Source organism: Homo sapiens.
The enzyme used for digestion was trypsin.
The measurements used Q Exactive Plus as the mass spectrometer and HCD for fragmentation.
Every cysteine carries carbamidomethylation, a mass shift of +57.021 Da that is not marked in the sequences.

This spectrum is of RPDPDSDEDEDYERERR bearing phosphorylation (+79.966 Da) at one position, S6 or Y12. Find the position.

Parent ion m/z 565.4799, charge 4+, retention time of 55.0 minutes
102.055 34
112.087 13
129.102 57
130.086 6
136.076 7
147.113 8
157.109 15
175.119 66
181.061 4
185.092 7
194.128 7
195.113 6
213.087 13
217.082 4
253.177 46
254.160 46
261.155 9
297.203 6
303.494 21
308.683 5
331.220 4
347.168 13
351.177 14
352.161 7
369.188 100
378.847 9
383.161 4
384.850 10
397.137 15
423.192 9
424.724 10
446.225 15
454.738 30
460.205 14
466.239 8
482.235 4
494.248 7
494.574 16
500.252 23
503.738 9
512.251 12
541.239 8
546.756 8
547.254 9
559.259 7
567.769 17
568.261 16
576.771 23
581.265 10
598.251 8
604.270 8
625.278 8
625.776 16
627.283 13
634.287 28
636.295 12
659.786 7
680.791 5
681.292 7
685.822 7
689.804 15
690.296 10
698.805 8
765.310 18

Looking at y6²⁺ at 454.738, y8²⁺ at 576.771 and y9²⁺ at 634.287, the match is with S6, not with Y12. The position is S6, as in RPDPDS(ph)DEDEDYERERR.

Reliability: near certain
Explained peaks: 102.055 = E immonium, 112.087 = R-NH3 immonium, 136.076 = Y immonium, 157.109 = y1-H2O, 175.119 = y1, 185.092 = internal PD-CO, 213.087 = internal PD, 254.160 = b2, 303.494 = y6³⁺, 308.683 = y4²⁺, 331.220 = y2, 351.177 = b3-H2O, 352.161 = b3-NH3, 369.188 = b3, 383.161 = b7-H3PO4²⁺, 384.850 = y8³⁺, 423.192 = y9³⁺, 446.225 = y6-NH3²⁺, 454.738 = y6²⁺, 466.239 = b4, 503.738 = y7-NH3²⁺, 512.251 = y7²⁺, 567.769 = y8-H2O²⁺, 568.261 = y8-NH3²⁺, 576.771 = y8²⁺, 581.265 = b5, 625.278 = y9-H2O²⁺, 625.776 = y9-NH3²⁺, 634.287 = y9²⁺, 689.804 = y10-H2O²⁺, 690.296 = y10-NH3²⁺, 698.805 = y10²⁺, 765.310 = b7-H3PO4